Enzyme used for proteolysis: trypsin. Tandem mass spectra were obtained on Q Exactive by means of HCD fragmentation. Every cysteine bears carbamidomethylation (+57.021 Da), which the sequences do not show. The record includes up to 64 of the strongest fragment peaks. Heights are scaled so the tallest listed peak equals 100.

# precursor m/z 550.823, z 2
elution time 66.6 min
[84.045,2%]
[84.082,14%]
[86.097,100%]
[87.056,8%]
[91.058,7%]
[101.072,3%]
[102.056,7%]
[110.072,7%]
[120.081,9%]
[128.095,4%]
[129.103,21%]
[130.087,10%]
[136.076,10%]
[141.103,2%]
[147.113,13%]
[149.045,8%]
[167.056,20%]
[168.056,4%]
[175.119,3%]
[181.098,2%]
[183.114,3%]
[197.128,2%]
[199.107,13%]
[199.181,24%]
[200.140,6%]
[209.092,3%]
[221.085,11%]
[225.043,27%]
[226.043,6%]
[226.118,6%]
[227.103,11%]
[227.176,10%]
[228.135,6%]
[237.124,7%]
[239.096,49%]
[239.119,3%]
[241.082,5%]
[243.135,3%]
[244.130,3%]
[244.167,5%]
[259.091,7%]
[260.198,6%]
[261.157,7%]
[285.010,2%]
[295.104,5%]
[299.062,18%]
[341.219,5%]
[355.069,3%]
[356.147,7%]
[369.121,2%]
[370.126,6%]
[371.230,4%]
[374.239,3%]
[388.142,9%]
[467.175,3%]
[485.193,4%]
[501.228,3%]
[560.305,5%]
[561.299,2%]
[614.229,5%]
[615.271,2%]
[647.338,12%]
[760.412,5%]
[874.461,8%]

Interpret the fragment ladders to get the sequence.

The precursor's neutral mass is 1099.631 Da, given m/z 550.823 and charge 2+.

From the C-terminus, the y series, with water plus one proton (19.018) as its origin:
y1 147.113: +128.095 = K
y2 260.198: +113.085 = L/I
y? 560.305: +300.107 = possibly H + Y, or N + W
y? 647.338: +87.033 = S
y? 874.461: +227.123 = possibly A + R, or L/I + N, or Q + V
Step from the final y ion to the whole peptide (MH+): 226.18 = a mass that would fit L/I + L/I

Beginning at a proton (1.007), read the b ions from the N-terminus:
b2 227.176: +226.169 = a mass that would fit L/I + L/I
b3 341.219: +114.043 = N

Joining the ladders at b 341.219 and y 647.338: 113.09 = L/I

Together the steps give [226.169 Da]NLS[300.107 Da]LK, with each open stretch written as its mass. L = Leu or Ile.

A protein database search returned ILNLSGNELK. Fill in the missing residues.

The gap of 226.169 is IL, calculated 226.168.
The gap of 300.107 is GNE, calculated 300.107.
Calculated mass 1099.624 Da; observed 1099.631 Da.

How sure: 99%
Peak identities: imm L/I (86.10), a2 (199.18), y1-H2O (129.10), imm K-NH3 (84.08), y1 (147.11), y6 (647.34), y1-NH3 (130.09), b2 (227.18), imm N (87.06), y8 (874.46), imm E (102.06), y2 (260.20), b3 (341.22), y5 (560.31), y3-H2O (371.23), imm E-H2O (84.05)